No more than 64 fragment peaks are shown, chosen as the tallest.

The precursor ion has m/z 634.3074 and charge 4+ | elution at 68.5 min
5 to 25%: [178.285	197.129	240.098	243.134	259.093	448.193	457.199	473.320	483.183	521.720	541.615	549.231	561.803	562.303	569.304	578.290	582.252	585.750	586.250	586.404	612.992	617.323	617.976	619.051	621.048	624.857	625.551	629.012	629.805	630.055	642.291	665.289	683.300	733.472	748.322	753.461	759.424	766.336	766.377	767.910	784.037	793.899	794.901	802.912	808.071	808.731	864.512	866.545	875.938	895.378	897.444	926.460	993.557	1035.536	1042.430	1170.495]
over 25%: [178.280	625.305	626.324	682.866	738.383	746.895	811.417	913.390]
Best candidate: DTHEVTTEEQIEEEMFLGLRK 99%
Mods: none
Calculated mass: 2533.2006 Da
Error: -0.1 ppm
Explained intensity: 64%
Bond coverage: 14 of 20
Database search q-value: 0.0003
Species: Bacillus subtilis
Measured neutral mass: 2533.200 Da
Peak annotations: 243.134 int IE, 259.093 int EE, 448.193 b(8)-H2O++, 457.199 b(8)++, 473.320 y(4)+, 483.183 b(4)+, 521.720 b(9)++, 561.803 y(9)++, 562.303 y(9)++ isotope, 582.252 b(5)+, 585.750 b(10)++, 586.250 b(10)++ isotope, 586.404 y(5)+, 617.323 y(10)-H2O++, 617.976 y(15)+++, 626.324 y(10)++, 629.805 precursor-H2O++++, 630.055 precursor-NH3++++, 642.291 b(11)++, 665.289 b(6)-H2O+, 682.866 y(11)++, 683.300 b(6)+, 733.472 y(6)+, 738.383 y(12)-NH3++, 746.895 y(12)++, 766.336 b(7)-H2O+, 811.417 y(13)++, 864.512 y(7)+, 875.938 y(14)++, 895.378 b(8)-H2O+, 913.390 b(8)+, 926.460 y(15)++, 993.557 y(8)+, 1042.430 b(9)+, 1170.495 b(10)+

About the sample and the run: The sample comes from Bacillus subtilis subsp. subtilis str. 168. Recorded for this sample: strain: 168; material: cells, soluble proteome; treatment: in-cell crosslinking with DSSO; extract: crosslinked peptides enriched by cation exchange and size exclusion chromatography. Digestion was done with trypsin. Instrument used: Orbitrap Fusion Lumos.